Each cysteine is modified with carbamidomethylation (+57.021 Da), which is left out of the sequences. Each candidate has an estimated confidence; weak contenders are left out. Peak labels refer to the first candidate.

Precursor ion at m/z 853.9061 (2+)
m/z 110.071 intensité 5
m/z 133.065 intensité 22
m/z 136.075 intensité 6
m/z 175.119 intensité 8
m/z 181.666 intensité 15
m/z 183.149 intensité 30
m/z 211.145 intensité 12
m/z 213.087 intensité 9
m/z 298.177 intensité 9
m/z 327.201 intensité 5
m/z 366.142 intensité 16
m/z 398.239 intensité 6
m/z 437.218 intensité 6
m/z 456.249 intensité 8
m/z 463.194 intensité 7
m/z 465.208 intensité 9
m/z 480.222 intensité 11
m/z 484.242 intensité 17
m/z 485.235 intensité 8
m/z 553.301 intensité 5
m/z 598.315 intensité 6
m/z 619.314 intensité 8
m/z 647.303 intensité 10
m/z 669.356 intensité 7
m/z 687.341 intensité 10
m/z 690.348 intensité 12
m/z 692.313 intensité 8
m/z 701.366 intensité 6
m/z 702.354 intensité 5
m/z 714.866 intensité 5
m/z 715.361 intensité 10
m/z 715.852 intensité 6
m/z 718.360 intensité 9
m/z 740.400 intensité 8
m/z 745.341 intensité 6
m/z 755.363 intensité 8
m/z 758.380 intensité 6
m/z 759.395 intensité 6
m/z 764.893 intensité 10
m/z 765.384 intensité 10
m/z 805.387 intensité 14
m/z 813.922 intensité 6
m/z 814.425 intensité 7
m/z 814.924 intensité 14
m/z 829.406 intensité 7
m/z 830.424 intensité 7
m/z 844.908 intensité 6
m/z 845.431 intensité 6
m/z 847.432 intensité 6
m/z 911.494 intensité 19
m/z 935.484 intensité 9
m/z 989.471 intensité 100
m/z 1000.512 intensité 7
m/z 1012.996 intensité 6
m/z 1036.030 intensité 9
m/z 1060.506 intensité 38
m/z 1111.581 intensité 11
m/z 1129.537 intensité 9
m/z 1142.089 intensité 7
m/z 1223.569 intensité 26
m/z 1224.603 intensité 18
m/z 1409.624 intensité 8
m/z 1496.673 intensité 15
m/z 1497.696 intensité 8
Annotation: y1 (175.119), y3 (480.222), y6 (805.387), y8 (989.471), y9 (1060.506), y10 (1223.569), y13 (1496.673), b2 (211.145), b3 (298.177), b5 (484.242), b6 (647.303), y3-NH3 (463.194), a2 (183.149), a5 (456.249), a6 (619.314), p-H2O++ (844.908), Imm-Y (136.075)
Ranking:
1) PLSGEYAPSPLDW(diox)SR - 90%
PTMs: dioxidation on W13
Formula: C76H111N19O26
Protein's organism: Mycobacterium tuberculosis
Neutral mass: 1705.798 Da

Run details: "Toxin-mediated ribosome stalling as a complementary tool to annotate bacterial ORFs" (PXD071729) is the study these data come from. Organism of origin: Mycobacterium tuberculosis H37Rv. Digestion of the proteins employed trypsin. Data acquired on Orbitrap Eclipse.